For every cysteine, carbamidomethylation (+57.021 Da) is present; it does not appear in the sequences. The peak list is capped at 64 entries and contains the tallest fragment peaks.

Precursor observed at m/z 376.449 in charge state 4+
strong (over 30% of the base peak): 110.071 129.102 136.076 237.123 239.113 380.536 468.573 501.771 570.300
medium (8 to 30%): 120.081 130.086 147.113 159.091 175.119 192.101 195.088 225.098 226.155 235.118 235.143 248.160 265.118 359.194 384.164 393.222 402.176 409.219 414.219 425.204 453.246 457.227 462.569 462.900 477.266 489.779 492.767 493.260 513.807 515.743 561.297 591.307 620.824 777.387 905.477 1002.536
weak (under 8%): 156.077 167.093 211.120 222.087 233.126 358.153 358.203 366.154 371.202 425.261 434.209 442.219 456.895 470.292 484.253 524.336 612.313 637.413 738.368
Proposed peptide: VYTHPKWNTQTK - near certain
Modified residues: none | Intensity explained: 73% | Cleavages seen: 10 of 11 | Measured neutral mass: 1501.767 Da
Peak assignments:
110.071,imm H
129.102,y1-H2O
130.086,y1-NH3
136.076,imm Y
147.113,y1
159.091,imm W
211.120,internal TH-CO
226.155,internal PK
235.118,internal HP
235.143,a2
237.123,internal YT-CO
239.113,internal TH
248.160,y2
265.118,internal YT
359.194,y3-NH3
380.536,y9+++
384.164,internal YTH-H2O
402.176,internal YTH
414.219,y10+++
453.246,y7++
468.573,y11+++
477.266,y4
492.767,y8-H2O++
493.260,y8-NH3++
501.771,y8++
561.297,y9-H2O++
570.300,y9++
591.307,y5
612.313,y10-NH3++
620.824,y10++
777.387,y6
905.477,y7
1002.536,y8

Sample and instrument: Experimental condition: run type: standard. Fragmentation type: HCD. These are synthetic peptides, not a digest.